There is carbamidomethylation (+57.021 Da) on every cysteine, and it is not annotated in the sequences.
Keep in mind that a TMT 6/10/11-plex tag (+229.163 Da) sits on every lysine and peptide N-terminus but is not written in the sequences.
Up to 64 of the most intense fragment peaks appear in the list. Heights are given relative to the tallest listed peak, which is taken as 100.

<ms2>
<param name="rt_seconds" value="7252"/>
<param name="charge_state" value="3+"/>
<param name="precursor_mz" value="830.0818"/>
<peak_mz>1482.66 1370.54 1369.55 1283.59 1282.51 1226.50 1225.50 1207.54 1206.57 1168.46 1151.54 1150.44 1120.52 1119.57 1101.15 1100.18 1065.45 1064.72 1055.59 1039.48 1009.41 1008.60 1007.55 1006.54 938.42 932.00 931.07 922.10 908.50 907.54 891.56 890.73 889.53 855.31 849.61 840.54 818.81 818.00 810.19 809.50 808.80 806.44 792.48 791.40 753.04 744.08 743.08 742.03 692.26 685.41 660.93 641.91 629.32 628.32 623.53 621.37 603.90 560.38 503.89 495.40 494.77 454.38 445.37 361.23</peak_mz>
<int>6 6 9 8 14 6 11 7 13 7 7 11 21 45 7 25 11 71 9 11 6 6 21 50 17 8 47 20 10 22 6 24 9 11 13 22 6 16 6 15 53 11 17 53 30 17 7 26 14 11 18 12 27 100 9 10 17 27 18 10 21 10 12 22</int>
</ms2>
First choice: DLYANTVLSGGT(fo)TM(ox)YPGIADR
Est. probability: 80%
Not ruled out: DLYANTVLSGGTT(fo)M(ox)YPGIADR - 10%
Neutral mass: 2487.224 Da
Annotated peaks (first sequence):
361.23 y3 +ADR
628.32 y6 +PGI
791.40 y7 +Y
938.42 y8 +M(ox)
1039.48 y9 +T
1168.46 y10 +T(fo)
1225.50 y11 +G
1282.51 y12 +G
641.91 y12^2
1369.55 y13 +S
685.41 y13^2
1482.66 y14 +L
742.03 y14^2
621.37 b3 +DLY
692.26 b4 +A
806.44 b5 +N
907.54 b6 +T
454.38 b6^2
1006.54 b7 +V
503.89 b7^2
1119.57 b8 +L
1206.57 b9 +S
660.93 b11^2 +GG
849.61 b14^2 +T(fo)TM(ox)
931.07 b15^2 +Y
1064.72 b18^2 +PGI
1100.18 b19^2 +A
889.53 b6-H2O
623.53 b10-H2O^2
840.54 b14-H2O^2
922.10 b15-H2O^2
1055.59 b18-H2O^2
629.32 y6 isotope
792.48 y7 isotope
908.50 b6 isotope
1007.55 b7 isotope
1120.52 b8 isotope
1226.50 y11 isotope
1283.59 y12 isotope
1370.54 y13 isotope

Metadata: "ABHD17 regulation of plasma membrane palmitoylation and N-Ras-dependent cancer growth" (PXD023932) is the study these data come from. The sample is from Homo sapiens. Sample conditions: strain: OCI-AML3; material: cells. Protein digestion was performed with trypsin. The fragmentation method was CID. Fragment m/z values are accurate only to about 0.5.